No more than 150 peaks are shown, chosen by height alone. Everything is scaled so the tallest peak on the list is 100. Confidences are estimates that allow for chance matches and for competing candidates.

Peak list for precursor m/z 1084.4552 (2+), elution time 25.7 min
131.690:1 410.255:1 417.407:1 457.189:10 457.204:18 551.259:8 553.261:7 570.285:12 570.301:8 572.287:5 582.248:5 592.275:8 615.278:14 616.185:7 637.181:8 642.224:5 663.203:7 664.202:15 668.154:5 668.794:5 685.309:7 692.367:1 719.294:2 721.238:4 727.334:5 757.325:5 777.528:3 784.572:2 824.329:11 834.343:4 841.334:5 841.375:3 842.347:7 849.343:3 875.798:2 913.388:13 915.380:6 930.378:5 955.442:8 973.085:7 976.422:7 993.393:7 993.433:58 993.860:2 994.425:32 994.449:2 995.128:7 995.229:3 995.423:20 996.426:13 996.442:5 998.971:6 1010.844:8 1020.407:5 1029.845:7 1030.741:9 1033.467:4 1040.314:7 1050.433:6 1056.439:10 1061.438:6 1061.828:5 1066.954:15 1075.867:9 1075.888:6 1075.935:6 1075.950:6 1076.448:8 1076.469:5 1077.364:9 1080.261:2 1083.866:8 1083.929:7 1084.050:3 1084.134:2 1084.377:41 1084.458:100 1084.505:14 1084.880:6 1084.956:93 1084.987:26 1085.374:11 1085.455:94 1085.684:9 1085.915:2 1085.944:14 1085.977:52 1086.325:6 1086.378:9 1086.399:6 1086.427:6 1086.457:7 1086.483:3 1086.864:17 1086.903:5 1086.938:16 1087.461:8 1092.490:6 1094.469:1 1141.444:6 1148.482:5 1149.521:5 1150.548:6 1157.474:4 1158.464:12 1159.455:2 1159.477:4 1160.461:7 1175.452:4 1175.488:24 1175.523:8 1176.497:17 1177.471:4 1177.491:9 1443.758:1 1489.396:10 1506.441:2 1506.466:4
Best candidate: NDLNLDSSC[Carbamidomethyl]GVPEESTSSEK (good, 90%)
Calculated monoisotopic mass: 2166.9223 Da
Precursor error: -12.2 ppm
Intensity explained: 42%
Fragment assignments: b4 (457.204), y5 (551.259), b5-NH3 (553.261), b5 (570.285), b6 (685.309), b8-H2O (841.375), b8-NH3 (842.347), y17++ (913.388), y9-NH3 (976.422), y9 (993.433), prec-NH3++ (1075.950), prec-NH3++ isotope (1076.448), prec++ (1084.458), prec++ isotope (1084.956), prec++ 2nd isotope (1085.455), y10 (1092.490), y11 (1149.521), b11-H2O (1157.474), b11-NH3 (1158.464), b11-NH3 isotope (1159.477), b11 (1175.488), b11 isotope (1176.497), b11 2nd isotope (1177.491)

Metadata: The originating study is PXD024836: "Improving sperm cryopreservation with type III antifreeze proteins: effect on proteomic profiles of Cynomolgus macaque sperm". The study asks how antifreeze protein III (AFP III) protects cynomolgus macaque sperm during cryopreservation. Sperm proteomes of three groups were compared: fresh sperm, sperm frozen-thawed without AFP III, and sperm frozen-thawed with 0.1 µg/ml AFP III. Washed sperm were sonicated in lysis buffer, and protein was quantified by BCA and digested with trypsin. Peptides were separated on a 25 cm C18 column with a nanoElute UHPLC and analysed label-free on a timsTOF Pro in PASEF mode. Sample details: organism: Macaca fascicularis; material: sperm. Enzymatic digestion was performed using trypsin. Data acquired on timsTOF Pro.